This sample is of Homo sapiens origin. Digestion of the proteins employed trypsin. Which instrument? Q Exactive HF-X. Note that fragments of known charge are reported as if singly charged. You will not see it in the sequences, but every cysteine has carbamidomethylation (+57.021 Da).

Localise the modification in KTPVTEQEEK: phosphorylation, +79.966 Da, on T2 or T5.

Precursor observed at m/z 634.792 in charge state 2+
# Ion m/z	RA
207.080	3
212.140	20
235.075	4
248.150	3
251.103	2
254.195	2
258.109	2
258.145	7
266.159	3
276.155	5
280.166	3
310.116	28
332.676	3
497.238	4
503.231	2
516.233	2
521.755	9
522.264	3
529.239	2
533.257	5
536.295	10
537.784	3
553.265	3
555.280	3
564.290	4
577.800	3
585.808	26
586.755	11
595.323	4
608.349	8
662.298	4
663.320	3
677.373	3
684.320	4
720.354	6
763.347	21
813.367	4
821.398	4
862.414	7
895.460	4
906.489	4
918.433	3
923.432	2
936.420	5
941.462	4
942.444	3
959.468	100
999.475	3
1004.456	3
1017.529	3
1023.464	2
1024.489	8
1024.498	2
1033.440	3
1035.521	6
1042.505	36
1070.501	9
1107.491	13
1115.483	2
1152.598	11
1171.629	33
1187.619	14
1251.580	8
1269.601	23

On the basis of b2 at 310.116, y6 at 763.347 and y8 at 959.468, the site that fits is T2, not T5. The modified site is T2, giving KT[+79.9663]PVTEQEEK.

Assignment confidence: 0.99
Labelled peaks:
212.140 b2-98
258.109 EQ internal
258.145 y2-18
276.155 y2
310.116 b2
516.233 y4-17
521.755 y9-98(2+)
533.257 y4
555.280 PVTEQ internal
585.808 p-98(2+)
662.298 y5
684.320 PVTEQE internal
763.347 y6
862.414 y7
895.460 b8-98
941.462 y8-18
942.444 y8-17
959.468 y8
1024.498 b9-98
1042.505 y9-98